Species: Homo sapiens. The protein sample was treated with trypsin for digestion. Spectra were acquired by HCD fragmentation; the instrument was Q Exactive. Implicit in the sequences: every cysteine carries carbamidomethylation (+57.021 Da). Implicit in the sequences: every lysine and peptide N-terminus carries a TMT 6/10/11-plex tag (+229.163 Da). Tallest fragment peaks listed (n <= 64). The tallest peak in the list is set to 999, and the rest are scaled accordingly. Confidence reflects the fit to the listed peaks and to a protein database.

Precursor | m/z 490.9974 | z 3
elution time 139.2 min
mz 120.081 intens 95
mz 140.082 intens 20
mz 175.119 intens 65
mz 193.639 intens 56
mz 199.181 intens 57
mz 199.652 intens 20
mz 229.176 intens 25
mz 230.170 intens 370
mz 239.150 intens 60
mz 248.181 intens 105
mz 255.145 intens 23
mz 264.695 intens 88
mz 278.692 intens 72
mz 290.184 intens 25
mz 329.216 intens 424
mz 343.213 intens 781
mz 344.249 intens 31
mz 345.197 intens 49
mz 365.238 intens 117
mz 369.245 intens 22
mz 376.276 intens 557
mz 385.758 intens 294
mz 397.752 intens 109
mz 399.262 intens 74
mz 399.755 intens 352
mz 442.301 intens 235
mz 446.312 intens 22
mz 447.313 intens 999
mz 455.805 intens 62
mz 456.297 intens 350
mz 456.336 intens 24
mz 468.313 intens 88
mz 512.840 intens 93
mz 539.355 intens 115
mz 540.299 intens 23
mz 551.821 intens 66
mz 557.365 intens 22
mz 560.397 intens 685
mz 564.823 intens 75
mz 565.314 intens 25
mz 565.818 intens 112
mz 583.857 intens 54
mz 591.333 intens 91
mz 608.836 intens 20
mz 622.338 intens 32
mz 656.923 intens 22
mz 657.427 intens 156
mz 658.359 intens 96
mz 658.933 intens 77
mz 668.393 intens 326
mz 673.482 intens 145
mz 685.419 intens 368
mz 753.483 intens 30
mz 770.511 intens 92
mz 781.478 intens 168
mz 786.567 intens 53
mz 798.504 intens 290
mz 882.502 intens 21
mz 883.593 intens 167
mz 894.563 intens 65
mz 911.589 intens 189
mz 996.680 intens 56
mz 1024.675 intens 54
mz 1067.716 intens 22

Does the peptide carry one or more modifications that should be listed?
None.

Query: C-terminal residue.
K (lysine).

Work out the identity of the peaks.
y1 +K at 376.276 | y2 +A at 447.313 | y3 +L at 560.397 | y4 +L at 673.482 | y5 +L at 786.567 | b1²⁺ +R at 193.639 | b3²⁺ +VA at 278.692 | b4 +E at 685.419 | b4²⁺ at 343.213 | b5 +L at 798.504 | b5²⁺ at 399.755 | b6 +L at 911.589 | b6²⁺ at 456.297 | b7 +L at 1024.675 | b7²⁺ at 512.840 | b2-NH3 at 468.313 | b3-NH3 at 539.355 | b4-NH3 at 668.393 | b5-NH3 at 781.478 | b6-NH3 at 894.563 | a4 at 657.427 | a5 at 770.511 | a6 at 883.593 | a7 at 996.680 | cleaved tag at 230.170

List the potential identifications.
#1 RVAELLLAK: 99%

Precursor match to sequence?
Computed m/z 490.9973, giving +0.3 ppm error.